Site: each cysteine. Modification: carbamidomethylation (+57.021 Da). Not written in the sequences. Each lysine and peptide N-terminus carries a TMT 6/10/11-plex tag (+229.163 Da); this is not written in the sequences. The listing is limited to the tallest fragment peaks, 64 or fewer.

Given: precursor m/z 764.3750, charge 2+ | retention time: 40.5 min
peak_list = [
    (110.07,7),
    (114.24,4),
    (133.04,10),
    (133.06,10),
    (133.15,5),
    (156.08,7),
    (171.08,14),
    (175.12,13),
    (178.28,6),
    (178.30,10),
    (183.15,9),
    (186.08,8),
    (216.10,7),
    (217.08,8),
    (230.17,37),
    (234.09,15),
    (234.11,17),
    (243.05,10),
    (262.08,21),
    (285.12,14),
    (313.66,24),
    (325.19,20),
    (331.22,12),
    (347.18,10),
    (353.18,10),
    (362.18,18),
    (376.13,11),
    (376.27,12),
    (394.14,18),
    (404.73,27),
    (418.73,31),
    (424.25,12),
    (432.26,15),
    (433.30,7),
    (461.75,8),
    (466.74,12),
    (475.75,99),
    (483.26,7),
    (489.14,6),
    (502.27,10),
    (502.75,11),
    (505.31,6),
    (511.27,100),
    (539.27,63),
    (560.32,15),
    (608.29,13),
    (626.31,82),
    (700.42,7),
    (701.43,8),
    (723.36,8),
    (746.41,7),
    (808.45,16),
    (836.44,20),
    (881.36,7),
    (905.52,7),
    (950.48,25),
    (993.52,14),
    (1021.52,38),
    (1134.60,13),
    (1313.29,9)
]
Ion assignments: 133.06 is y1; 234.11 is y2; 394.14 is y3; 424.25 is b2; 539.27 is b3; 626.31 is b4; 723.36 is b5; 836.44 is b6; 418.73 is b6^2+; 950.48 is b7; 475.75 is b7^2+; 1021.52 is b8; 511.27 is b8^2+; 1134.60 is b9; 216.10 is y2-H2O; 217.08 is y2-NH3; 376.13 is y3-H2O; 608.29 is b4-H2O; 466.74 is b7-H2O^2+; 502.75 is b8-NH3^2+; 808.45 is a6; 993.52 is a8; 186.08 is int. NA; 262.08 is int. CT; 325.19 is int. PIN; 110.07 is imm H; 133.04 is imm C(cam); 230.17 is whole tag
Best hit: GHDSPINAICTN
Reliability: 0.99
Modifications: only the fixed ones | Elemental formula: C60[13C]4H103N18[15N]O22S | Theoretical neutral mass: 1526.7350 Da | Stretches of unproven order: G1-H2

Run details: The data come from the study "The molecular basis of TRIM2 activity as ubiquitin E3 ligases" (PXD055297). Species listed for the study: Homo sapiens and Mus musculus. Recorded for this sample: method: TMT isobaric labelling, high pH reversed-phase fractionation, nanoLC-MS/MS DDA; fraction: fraction 7. Protein cleavage by trypsin. Peptides were fragmented with HCD.